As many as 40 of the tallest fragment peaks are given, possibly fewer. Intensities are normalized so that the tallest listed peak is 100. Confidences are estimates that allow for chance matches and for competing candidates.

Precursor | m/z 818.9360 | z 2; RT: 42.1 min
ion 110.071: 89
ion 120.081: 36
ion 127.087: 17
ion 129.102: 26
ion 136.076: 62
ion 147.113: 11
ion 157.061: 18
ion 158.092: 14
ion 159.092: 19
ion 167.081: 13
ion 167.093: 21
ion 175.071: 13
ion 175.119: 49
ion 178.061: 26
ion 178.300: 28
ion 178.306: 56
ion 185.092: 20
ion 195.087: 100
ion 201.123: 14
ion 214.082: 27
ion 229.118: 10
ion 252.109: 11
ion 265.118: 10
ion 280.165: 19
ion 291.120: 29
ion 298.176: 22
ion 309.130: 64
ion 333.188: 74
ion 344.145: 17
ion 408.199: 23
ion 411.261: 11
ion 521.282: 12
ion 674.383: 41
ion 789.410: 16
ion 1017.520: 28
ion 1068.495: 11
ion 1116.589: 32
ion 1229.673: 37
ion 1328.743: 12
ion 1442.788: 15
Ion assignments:
195.087  b2+
110.071  H immonium
333.188  y3+
309.130  b3+
175.119  y1+
674.383  y6+
1229.673  y11+
1116.589  y10+
291.120  b3-H2O+
1017.520  y9+
408.199  b4+
167.093  a2+
344.145  internal VED
789.410  y7+
1442.788  y13+
201.123  internal VE-CO
158.092  y1-NH3+
1328.743  y12+
521.282  b5+
252.109  internal HN
229.118  internal VE
Interpretation: GHNVLVVEDIIDTGR
Probability correct: 99%
Competing matches: none
Formula: C70H117N21O24; Calculated monoisotopic mass: 1635.8580 Da; Mass error: -0.4 ppm; Explained intensity: 61%; Backbone bonds with an ion: 9 of 14; Neutral mass: 1635.857 Da; Order taken from the database: G1-H2, V7-E8, I10-D12, T13-G14

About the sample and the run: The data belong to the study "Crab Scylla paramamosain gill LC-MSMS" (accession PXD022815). Origin (species): Scylla paramamosain. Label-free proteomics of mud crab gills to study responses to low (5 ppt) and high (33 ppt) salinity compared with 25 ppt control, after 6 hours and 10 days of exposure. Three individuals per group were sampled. For digestion, trypsin was used. The spectra come from Orbitrap Fusion Lumos, and fragmentation was by HCD.